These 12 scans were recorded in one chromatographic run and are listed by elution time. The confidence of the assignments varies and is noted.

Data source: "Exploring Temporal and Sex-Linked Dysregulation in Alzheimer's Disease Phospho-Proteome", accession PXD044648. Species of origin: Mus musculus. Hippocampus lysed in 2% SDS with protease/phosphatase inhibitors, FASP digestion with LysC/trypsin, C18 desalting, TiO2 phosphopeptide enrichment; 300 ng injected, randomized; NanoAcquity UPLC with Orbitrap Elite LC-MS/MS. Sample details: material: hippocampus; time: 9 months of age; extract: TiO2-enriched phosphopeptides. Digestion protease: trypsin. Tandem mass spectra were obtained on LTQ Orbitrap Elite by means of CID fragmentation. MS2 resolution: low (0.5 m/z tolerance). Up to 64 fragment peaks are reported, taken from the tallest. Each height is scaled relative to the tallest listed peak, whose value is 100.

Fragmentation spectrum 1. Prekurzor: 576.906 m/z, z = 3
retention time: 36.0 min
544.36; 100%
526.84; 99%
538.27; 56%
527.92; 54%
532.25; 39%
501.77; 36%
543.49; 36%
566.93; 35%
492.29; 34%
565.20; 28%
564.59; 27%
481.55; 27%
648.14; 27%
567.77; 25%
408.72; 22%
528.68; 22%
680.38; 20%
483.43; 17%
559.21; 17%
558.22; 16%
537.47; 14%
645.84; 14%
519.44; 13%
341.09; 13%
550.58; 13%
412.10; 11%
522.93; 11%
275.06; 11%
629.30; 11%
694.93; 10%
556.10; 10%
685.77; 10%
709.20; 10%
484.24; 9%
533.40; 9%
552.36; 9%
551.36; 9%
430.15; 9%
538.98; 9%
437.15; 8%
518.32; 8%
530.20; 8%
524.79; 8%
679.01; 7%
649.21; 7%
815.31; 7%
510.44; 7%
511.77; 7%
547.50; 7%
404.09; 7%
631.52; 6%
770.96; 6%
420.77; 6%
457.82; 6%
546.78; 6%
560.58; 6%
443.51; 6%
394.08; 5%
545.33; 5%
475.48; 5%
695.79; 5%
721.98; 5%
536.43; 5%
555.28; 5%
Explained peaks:
- y3, 341.09
- y7, 629.30
- y11 2+, 492.29
- b5, 565.20
- b8 2+, 457.82
- b10 2+, 550.58
- y6-NH3, 555.28
- b3-NH3, 394.08
- b9-H3PO4 2+, 437.15
- b10-H3PO4 2+, 501.77
- b11-H3PO4 2+, 530.20
- b14-H3PO4 2+, 645.84
- p-H3PO4 3+, 544.36
Assignment: SRS[Phospho]PGT[Phospho]PAGEGSGSPPK
Est. probability: 0.65
Lower-ranked matches: S[Phospho]RSPGT[Phospho]PAGEGSGSPPK (confidence 0.15); S[Phospho]RS[Phospho]PGTPAGEGSGSPPK (confidence 0.15)
From protein: Alpha-adducin (Add1, Q9QYC0)

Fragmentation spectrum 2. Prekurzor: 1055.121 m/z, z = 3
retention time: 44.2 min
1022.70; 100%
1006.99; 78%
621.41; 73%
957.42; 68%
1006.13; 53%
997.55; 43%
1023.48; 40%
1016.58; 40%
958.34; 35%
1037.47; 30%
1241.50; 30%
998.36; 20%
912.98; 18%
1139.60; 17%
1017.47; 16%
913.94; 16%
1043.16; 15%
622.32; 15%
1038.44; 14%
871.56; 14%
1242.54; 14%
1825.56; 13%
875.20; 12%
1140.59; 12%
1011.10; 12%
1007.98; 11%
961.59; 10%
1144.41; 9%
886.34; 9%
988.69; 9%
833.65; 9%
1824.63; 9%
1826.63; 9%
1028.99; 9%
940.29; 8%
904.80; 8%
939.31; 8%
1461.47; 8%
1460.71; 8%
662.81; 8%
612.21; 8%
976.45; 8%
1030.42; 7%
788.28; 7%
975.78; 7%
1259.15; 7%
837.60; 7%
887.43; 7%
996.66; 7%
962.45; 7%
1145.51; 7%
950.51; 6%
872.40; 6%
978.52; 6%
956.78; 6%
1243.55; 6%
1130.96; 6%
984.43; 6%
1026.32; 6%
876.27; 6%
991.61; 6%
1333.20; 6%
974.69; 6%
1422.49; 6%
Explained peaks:
- y7, 788.28
- y8, 875.20
- y9, 976.45
- y11, 1144.41
- y13, 1422.49
- y15 2+, 833.65
- y18 2+, 1026.32
- b8, 886.34
- b15 2+, 871.56
- y10-NH3, 1030.42
- y13-H3PO4 2+, 662.81
- y22-H2O 2+, 1259.15
- b11 2+ or y12 2+, 621.41
- b16-H3PO4 2+ or y17-H3PO4 2+, 912.98
- y20 2+ or b21-H3PO4 2+, 1139.60
- y12 or b11, 1241.50
- b16-H3PO4 or y17-H3PO4, 1824.63
- p-H3PO4 3+, 1022.70
- y8 13C, 876.27
- b8 13C, 887.43
- y11 13C, 1145.51
Assignment: LAEGEEEKPEEQENET[Phospho]PPATSSEAEQPK
Est. probability: 0.85
Lower-ranked matches: something unlisted (confidence 0.15)
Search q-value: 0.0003
From protein: Isoform 2 of Heterochromatin protein 1-binding protein 3 (Hp1bp3, Q3TEA8-2)

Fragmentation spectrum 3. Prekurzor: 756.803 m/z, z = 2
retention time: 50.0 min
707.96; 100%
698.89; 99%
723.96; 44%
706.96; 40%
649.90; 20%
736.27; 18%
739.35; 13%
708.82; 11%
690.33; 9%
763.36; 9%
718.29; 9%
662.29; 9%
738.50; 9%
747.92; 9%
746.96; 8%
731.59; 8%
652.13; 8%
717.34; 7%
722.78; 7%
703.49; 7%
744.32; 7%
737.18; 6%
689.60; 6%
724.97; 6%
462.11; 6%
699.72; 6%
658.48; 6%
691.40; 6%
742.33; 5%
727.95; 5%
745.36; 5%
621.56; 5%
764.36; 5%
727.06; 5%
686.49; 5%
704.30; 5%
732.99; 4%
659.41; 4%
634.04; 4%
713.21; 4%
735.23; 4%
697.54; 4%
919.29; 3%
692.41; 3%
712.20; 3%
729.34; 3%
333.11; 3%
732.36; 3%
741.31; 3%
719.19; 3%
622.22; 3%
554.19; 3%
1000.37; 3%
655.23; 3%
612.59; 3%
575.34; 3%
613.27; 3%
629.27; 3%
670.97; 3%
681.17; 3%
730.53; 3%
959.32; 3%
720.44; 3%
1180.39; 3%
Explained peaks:
- y3, 333.11
- y4, 462.11
- y5, 575.34
- y6, 662.29
- y7, 763.36
- b11, 1180.39
- b7-H3PO4, 652.13
- p-H3PO4 2+, 707.96
- p-H2O 2+, 747.92
- y7 13C, 764.36
Assignment: TAS[Phospho]GSS[Phospho]VTSLEGTR
Est. probability: 0.40
Lower-ranked matches: TAS[Phospho]GS[Phospho]SVTSLEGTR (confidence 0.15); TASGS[Phospho]S[Phospho]VTSLEGTR (confidence 0.15); T[Phospho]ASGSS[Phospho]VTSLEGTR (confidence 0.05); something unlisted (confidence 0.25)

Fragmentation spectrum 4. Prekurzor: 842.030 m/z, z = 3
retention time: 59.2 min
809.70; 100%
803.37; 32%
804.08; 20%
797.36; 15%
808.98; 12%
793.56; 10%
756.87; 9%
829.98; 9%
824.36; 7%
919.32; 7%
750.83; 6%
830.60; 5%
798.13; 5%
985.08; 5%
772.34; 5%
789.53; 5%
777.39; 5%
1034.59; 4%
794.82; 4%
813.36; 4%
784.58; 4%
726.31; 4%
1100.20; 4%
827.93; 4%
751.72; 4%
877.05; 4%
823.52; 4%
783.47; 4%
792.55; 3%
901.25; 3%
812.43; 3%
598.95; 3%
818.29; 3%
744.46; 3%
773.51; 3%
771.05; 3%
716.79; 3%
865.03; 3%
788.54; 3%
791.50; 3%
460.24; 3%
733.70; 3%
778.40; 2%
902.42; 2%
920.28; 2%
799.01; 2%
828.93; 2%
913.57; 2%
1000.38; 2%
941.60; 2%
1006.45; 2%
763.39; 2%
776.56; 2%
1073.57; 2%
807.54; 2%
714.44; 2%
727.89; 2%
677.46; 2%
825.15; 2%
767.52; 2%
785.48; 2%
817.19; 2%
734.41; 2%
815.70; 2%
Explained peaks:
- y8, 772.34
- y11, 1073.57
- y22-H2O 3+, 756.87
- b10-H3PO4, 1000.38
- b15-H3PO4 2+, 763.39
- b15-H2O 2+, 803.37
- b16-H3PO4 2+, 827.93
- p-H3PO4 3+, 809.70
- y8 13C, 773.51
Assignment: S[Phospho]ASTESGFHNHTDTAEGDVLAAAR
Est. probability: 0.60
Lower-ranked matches: SAS[Phospho]TESGFHNHTDTAEGDVLAAAR (confidence 0.20); SAST[Phospho]ESGFHNHTDTAEGDVLAAAR (confidence 0.05)
From protein: Amyloid-beta A4 precursor protein-binding family A member 1 (Apba1, B2RUJ5)

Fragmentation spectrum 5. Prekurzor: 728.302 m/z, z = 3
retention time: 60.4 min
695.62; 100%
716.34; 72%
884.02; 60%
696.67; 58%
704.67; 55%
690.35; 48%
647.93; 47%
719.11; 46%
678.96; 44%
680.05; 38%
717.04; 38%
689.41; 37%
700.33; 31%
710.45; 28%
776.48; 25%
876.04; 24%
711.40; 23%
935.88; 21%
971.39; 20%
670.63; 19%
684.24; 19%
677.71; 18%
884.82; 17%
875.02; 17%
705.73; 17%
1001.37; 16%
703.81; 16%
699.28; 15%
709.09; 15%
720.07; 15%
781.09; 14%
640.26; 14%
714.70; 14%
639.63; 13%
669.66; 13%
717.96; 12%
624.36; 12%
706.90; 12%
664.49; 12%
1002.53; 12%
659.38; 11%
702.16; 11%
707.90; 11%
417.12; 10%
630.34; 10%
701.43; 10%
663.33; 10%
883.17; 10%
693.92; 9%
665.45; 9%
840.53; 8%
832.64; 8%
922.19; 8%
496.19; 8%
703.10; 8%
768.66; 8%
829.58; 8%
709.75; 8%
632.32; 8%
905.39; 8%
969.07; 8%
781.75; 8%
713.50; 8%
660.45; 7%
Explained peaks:
- y4, 496.19
- y11 2+, 647.93
- y12 2+, 704.67
- y15 2+, 840.53
- y16 2+, 884.02
- b6, 632.32
- b8 or y14 2+, 776.48
Assignment: GDMISQSGLS[Phospho]NSTESLDSM[Oxidation]K
Est. probability: 0.25
Lower-ranked matches: GDMISQSGLSNSTESLDS[Phospho]M[Oxidation]K (confidence 0.15); GDMISQSGLSNSTES[Phospho]LDSM[Oxidation]K (confidence 0.15); GDMISQSGLSNS[Phospho]TESLDSM[Oxidation]K (confidence 0.15); something unlisted (confidence 0.30)

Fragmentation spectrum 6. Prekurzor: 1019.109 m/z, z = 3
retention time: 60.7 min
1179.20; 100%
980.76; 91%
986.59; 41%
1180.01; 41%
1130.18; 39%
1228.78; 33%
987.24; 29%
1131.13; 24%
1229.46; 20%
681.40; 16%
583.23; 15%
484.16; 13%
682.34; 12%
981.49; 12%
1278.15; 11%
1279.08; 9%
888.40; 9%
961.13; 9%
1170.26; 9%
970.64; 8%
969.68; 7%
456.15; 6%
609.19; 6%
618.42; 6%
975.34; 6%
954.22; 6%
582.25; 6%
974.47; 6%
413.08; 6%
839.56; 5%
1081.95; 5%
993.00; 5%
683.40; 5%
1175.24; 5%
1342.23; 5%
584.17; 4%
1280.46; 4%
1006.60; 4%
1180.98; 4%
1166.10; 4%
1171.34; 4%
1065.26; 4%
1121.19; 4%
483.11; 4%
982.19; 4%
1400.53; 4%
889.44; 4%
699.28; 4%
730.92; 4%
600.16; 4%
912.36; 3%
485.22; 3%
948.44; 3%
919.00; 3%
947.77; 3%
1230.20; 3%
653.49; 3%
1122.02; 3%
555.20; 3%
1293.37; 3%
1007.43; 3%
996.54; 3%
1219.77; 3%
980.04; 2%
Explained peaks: nothing assigned
Assignment: unknown

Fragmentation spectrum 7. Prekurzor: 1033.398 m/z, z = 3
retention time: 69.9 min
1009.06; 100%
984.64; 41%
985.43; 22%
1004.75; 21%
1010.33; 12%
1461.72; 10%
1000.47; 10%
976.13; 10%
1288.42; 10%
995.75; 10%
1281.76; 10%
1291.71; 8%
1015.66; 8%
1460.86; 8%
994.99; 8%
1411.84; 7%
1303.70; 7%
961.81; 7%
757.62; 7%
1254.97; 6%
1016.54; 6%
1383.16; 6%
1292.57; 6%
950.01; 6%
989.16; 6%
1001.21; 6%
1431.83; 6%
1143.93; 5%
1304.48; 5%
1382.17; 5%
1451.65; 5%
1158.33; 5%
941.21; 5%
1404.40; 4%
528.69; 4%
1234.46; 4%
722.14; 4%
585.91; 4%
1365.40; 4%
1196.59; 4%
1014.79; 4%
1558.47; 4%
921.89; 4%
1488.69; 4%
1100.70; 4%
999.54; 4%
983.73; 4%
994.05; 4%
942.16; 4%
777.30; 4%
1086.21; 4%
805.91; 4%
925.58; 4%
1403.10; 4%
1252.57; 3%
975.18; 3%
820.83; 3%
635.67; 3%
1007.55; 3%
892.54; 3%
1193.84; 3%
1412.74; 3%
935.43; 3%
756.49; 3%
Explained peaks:
- y10, 1158.33
- y14, 1558.47
- y25 2+, 1291.71
- y26 2+, 1382.17
- b8, 941.21
- b24 2+, 1303.70
- b28 2+, 1460.86
- b15-H3PO4 2+, 722.14
- b16-H3PO4 2+, 757.62
- b19-H3PO4 2+, 921.89
- b28-H3PO4 2+, 1411.84
- a9, 1010.33
Assignment: S[Phospho]PAT[Phospho]PQAKPDGAAGMAAEEEEDEYSGGLC[Carbamidomethyl]
Est. probability: 0.85
Lower-ranked matches: something unlisted (confidence 0.15)
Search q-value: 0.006
From protein: Gamma-soluble NSF attachment protein (Napg, Q9CWZ7)

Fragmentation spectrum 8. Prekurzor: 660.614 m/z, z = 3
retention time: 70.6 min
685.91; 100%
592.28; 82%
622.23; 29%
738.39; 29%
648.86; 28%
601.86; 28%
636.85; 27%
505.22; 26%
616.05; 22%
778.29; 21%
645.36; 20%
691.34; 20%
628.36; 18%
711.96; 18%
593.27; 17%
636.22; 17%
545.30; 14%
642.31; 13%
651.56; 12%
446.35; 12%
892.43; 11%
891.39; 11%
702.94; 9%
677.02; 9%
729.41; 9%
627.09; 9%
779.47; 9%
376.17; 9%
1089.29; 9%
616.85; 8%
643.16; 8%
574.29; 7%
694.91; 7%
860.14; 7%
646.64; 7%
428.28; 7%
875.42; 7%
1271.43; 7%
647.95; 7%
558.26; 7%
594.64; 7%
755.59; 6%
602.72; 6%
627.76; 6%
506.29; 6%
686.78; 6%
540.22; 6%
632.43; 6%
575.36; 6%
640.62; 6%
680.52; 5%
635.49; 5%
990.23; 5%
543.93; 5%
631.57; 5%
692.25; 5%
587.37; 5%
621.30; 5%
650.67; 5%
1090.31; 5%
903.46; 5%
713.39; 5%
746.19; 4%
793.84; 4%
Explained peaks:
- y3, 376.17
- y4, 505.22
- y5, 592.28
- y6, 691.34
- y7, 778.29
- y8, 891.39
- y8 2+, 446.35
- y13 2+, 711.96
- b5, 558.26
- b9, 990.23
- b10, 1089.29
- b10 2+, 545.30
- b11 2+, 601.86
- b12 2+, 645.36
- b13 2+, 694.91
- b14 2+, 738.39
- b17 2+, 903.46
- y5-H2O, 574.29
- y13-H2O 2+, 702.94
- b12-H2O, 1271.43
- b12-H2O 2+, 636.22
- b13-H2O 2+, 685.91
- b14-H2O 2+, 729.41
- b15-H2O 2+, 793.84
- p-H3PO4 3+, 628.36
- y4 13C, 506.29
- y5 13C, 593.27
- y6 13C, 692.25
- y7 13C, 779.47
- b10 13C, 1090.31
Assignment: DSSTS[Phospho]PGDYVLSVSENSR
Est. probability: 0.45
Lower-ranked matches: DS[Phospho]STSPGDYVLSVSENSR (confidence 0.25); DSS[Phospho]TSPGDYVLSVSENSR (confidence 0.20); DSST[Phospho]SPGDYVLSVSENSR (confidence 0.05)
From protein: Adapter molecule crk (Crk, Q64010)

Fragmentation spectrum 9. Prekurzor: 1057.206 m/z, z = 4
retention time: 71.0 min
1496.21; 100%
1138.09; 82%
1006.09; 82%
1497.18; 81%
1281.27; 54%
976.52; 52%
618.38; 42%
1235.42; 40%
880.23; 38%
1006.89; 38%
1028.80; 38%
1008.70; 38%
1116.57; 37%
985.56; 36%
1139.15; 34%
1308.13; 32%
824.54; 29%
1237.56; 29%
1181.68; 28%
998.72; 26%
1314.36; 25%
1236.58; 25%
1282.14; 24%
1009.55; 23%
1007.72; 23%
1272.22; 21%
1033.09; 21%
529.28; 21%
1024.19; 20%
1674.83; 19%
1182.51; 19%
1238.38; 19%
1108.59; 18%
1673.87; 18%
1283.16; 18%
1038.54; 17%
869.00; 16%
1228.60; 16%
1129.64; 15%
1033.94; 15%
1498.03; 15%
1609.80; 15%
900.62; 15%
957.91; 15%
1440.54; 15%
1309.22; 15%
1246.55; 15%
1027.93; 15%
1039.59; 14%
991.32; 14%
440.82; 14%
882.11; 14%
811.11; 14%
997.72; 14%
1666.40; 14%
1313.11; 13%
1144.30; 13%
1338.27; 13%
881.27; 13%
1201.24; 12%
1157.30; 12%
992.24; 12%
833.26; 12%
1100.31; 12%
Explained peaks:
- y4, 529.28
- y7, 880.23
- y7 2+, 440.82
- y10, 1235.42
- y10 2+, 618.38
- y17 2+, 1006.09
- y19 2+, 1138.09
- y20 2+, 1181.68
- y22 2+, 1281.27
- b11, 1144.30
- b12, 1201.24
- b19 2+, 976.52
- b21 2+, 1108.59
- b22 2+, 1157.30
- b28 2+, 1496.21
- b31 2+, 1673.87
- y8-H2O, 991.32
- y7 13C, 881.27
- y10 13C, 1236.58
Assignment: ASQPS[Phospho]PPAQEAGYSTLAQSYTPDHPSELPEEPSS[Phospho]PQER
Est. probability: 0.60
Lower-ranked matches: AS[Phospho]QPSPPAQEAGYSTLAQSYTPDHPSELPEEPSS[Phospho]PQER (confidence 0.10); ASQPS[Phospho]PPAQEAGYSTLAQSYTPDHPSELPEEPS[Phospho]SPQER (confidence 0.10); something unlisted (confidence 0.20)

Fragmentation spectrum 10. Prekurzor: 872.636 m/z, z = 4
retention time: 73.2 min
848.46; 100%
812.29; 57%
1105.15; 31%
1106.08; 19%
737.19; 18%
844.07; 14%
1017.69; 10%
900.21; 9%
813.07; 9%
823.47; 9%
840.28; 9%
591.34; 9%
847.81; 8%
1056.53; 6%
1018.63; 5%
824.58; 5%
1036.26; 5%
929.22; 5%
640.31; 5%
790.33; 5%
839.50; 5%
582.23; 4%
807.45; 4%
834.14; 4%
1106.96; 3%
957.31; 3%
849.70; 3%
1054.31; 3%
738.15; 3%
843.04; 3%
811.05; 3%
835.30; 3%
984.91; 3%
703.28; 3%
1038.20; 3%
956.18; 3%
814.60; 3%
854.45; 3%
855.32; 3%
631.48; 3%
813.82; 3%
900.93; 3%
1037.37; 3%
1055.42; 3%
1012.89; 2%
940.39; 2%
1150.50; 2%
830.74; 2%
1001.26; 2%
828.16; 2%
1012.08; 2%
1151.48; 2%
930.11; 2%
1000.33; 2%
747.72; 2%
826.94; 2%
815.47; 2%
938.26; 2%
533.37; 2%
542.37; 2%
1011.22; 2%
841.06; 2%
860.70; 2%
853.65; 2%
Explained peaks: nothing assigned
Assignment: no reliable match

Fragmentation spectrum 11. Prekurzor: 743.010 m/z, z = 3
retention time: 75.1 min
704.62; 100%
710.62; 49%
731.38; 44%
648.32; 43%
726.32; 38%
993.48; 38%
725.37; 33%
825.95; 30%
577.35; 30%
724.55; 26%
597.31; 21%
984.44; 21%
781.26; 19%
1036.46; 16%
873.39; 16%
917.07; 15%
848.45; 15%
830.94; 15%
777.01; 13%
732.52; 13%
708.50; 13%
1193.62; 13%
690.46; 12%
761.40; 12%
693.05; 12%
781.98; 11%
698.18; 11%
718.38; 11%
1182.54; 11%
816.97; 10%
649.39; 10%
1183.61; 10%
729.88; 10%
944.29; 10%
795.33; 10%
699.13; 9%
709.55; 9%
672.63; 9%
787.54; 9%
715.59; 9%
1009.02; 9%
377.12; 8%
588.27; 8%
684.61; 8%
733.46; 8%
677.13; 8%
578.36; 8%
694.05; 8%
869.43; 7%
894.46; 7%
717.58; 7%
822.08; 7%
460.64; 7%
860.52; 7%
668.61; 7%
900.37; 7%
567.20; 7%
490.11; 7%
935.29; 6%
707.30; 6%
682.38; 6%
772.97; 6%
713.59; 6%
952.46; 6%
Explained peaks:
- y3, 377.12
- y5, 577.35
- y6, 648.32
- y7, 761.40
- y8, 848.45
- y15 2+, 787.54
- y16 2+, 830.94
- b6, 567.20
- b14 2+, 690.46
- b17 2+, 825.95
- b18 2+, 869.43
- y16-H2O 2+, 822.08
- y21-H3PO4 2+, 1036.46
- b11-H3PO4, 952.46
- b16-H2O 2+, 781.26
- b17-H3PO4 2+, 777.01
- b17-H2O 2+, 816.97
- b18-H2O 2+, 860.52
- b19-H2O 2+, 917.07
- p-H3PO4 3+, 710.62
- y5 13C, 578.36
- y6 13C, 649.39
Assignment: GS[Phospho]PTGSSPNNASELSLASLTEK
Est. probability: 0.40
Lower-ranked matches: GSPTGS[Phospho]SPNNASELSLASLTEK (confidence 0.20); GSPTGSS[Phospho]PNNASELSLASLTEK (confidence 0.15); GSPT[Phospho]GSSPNNASELSLASLTEK (confidence 0.10); something unlisted (confidence 0.15)
From protein: Cytospin-B (Specc1, Q5SXY1)

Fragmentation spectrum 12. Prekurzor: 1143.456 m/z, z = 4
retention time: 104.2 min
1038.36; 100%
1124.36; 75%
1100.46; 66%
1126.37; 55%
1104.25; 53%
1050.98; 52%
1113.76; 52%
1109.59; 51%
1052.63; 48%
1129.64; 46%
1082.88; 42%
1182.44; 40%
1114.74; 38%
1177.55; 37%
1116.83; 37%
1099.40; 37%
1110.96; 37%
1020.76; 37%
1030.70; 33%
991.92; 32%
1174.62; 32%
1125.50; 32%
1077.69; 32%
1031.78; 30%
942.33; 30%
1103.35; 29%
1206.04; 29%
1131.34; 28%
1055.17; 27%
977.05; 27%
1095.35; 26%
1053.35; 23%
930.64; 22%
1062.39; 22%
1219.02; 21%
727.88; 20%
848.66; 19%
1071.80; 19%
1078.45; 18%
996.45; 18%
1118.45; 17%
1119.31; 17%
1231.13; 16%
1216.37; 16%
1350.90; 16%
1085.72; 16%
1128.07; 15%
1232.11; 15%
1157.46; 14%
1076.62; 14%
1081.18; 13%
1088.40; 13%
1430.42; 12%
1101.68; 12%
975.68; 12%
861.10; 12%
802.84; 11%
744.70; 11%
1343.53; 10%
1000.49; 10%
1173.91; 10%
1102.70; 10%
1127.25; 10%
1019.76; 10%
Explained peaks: nothing assigned
Assignment: unassigned